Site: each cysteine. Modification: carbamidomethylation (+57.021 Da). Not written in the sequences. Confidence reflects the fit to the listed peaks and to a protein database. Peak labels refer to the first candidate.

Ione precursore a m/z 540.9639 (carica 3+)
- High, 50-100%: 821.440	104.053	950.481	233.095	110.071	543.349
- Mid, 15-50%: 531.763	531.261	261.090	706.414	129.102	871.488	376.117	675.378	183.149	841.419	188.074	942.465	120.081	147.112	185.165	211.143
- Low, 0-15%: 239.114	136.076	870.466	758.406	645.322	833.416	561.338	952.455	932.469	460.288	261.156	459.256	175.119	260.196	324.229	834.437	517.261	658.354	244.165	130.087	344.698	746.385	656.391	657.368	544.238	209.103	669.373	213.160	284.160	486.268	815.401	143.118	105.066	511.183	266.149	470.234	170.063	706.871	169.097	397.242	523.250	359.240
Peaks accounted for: 175.119 is y1, 359.240 is y3, 460.288 is y4, 561.338 is y5, 675.378 is y6, 746.385 is b6, 833.416 is b7, 657.368 is y6-18, 658.354 is y6-17, 120.081 is b2-18^2, 815.401 is b7-18
Best candidate: KQLFNDSLNTTLAR
Match confidence: 0.90
Lower-ranked matches: none
Mods: none
Explained intensity: 10%
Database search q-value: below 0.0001
Protein's organism: Bacteroides intestinalis
Observed mass: 1619.870 Da
Apparently also in the isolation window: MEDYPSVLK, charge 2, m/z 541.26; its peaks: 147.112 is y1, 260.196 is y2, 261.090 is b2, 376.117 is b3, 543.349 is y5, 706.414 is y6, 821.440 is y7, 950.481 is y8

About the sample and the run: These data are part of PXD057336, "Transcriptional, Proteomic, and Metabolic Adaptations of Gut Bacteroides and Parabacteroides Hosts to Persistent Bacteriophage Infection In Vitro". The protease here was trypsin. Spectra were acquired by HCD fragmentation; the instrument was Orbitrap Exploris 480.